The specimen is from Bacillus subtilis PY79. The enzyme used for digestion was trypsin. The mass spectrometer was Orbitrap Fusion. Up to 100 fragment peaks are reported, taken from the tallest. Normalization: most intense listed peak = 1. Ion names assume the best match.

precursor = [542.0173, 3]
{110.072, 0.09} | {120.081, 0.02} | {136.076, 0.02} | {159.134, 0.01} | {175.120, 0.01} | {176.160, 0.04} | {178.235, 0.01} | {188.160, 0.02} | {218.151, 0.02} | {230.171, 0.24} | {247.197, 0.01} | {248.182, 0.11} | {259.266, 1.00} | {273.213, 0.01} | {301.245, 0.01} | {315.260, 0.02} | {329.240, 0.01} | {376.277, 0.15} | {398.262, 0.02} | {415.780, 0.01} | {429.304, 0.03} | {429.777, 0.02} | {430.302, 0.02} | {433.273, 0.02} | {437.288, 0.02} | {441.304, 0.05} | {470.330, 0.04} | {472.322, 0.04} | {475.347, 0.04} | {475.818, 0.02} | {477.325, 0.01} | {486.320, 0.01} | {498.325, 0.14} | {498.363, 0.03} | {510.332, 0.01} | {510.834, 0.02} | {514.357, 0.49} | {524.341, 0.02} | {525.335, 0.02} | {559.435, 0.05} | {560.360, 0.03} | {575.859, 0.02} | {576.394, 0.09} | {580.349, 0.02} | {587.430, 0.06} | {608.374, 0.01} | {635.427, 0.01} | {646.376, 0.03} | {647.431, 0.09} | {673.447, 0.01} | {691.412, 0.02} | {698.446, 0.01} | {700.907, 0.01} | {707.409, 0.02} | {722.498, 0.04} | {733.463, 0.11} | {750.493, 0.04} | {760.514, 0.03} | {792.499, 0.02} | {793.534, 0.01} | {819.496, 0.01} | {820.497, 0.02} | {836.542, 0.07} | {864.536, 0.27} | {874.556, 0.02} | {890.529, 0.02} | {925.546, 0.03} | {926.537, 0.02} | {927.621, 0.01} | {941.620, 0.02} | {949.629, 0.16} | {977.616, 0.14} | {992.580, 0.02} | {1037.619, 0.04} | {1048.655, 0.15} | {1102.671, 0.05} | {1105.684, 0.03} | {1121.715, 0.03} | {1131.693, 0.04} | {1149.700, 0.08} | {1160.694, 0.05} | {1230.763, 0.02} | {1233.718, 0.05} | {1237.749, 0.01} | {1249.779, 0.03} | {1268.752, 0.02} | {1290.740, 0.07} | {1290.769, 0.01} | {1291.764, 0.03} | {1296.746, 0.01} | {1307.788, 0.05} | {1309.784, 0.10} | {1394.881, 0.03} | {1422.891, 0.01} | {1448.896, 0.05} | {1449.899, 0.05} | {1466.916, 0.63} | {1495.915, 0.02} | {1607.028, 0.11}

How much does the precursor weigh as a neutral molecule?
Subtract 1.00728 from the m/z and multiply the result by 3: 1623.030 Da.

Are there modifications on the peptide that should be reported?
Yes - a TMT 6/10/11-plex tag on the N-terminus, a TMT 6/10/11-plex tag on K1 and a TMT 6/10/11-plex tag on K8.

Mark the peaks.
376.277 = y1 +K[+229.1629]; 475.347 = y2 +V; 576.394 = y3 +T; 647.431 = y4 +A; 760.514 = y5 +L; 874.556 = y6 +N; 1037.619 = y7 +Y; 587.430 = b1 +[+229.1629]-K[+229.1629]; 750.493 = b2 +Y; 864.536 = b3 +N; 977.616 = b4 +L; 1048.655 = b5 +A; 1149.700 = b6 +T; 733.463 = b2-NH3; 1131.693 = b6-H2O; 1230.763 = b7-H2O; 559.435 = a1; 722.498 = a2; 836.542 = a3; 949.629 = a4; 1121.715 = a6; 136.076 = imm Y; 230.171 = intact tag

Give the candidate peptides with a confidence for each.
[+229.1629]-K[+229.1629]YNLATVK[+229.1629]
ID confidence: 99%
Could also be: nothing close

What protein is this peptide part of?
UPF0699 transmembrane protein YdbS (ydbS, P96615), residues 116 to 123.

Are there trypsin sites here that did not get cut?
1 in total, after K1.

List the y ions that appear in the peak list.
y1, y2, y3, y4, y5, y6 and y7.

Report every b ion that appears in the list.
b1, b2, b3, b4, b5 and b6.